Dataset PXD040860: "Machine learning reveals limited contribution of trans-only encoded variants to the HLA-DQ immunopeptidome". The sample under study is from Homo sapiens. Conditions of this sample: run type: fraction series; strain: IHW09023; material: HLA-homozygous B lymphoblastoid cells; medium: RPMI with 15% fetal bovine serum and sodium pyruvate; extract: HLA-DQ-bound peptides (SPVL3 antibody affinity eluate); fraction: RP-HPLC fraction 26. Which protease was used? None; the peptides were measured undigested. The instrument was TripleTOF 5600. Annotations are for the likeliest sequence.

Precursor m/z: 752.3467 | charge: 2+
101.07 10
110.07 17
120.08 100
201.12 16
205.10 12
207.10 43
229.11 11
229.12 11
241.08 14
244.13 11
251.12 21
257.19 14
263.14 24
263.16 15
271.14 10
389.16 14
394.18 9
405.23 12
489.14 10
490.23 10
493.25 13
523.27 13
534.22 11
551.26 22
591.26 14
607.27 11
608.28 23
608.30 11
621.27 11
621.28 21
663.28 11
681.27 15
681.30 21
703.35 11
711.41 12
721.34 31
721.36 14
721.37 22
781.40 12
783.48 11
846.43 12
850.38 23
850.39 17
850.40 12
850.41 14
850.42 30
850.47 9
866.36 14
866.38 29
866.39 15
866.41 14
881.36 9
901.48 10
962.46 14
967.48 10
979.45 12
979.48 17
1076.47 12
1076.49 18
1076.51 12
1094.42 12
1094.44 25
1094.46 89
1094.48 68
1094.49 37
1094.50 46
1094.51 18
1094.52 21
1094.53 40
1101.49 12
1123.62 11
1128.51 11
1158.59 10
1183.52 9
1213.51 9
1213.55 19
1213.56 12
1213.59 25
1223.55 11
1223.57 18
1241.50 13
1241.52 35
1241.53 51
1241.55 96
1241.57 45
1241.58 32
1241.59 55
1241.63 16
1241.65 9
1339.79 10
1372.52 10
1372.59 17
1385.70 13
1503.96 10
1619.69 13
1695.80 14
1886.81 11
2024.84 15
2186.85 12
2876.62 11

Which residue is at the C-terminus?
Leucine or isoleucine, i.e. L/I.

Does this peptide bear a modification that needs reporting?
No, nothing to report.

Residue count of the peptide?
Peptide length = 13 residues.

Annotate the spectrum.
{"y2": 263.14, "b2": 229.12, "b5": 551.26, "b6": 608.28, "b7": 721.36, "b8": 850.41, "b9": 979.45, "b9^2+": 490.23, "b10": 1094.48, "b11": 1241.55, "b11^2+": 621.27, "b12": 1372.59, "b5-17": 534.22, "b6-17": 591.26, "b7-18": 703.35, "b10-18": 1076.47, "b11-18": 1223.55, "a2": 201.12, "a5": 523.27, "a11": 1213.56, "Imm-Q": 101.07, "Imm-H": 110.07, "Imm-F": 120.08}

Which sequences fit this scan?
DLGQHGLEEDFML
Chance of being right: 99%

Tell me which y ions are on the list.
y2.

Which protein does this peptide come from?
Serglycin (SRGN, P10124), residues 146 to 158.

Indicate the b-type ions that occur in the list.
b2, b5, b6, b7, b8, b9, b10, b11 and b12.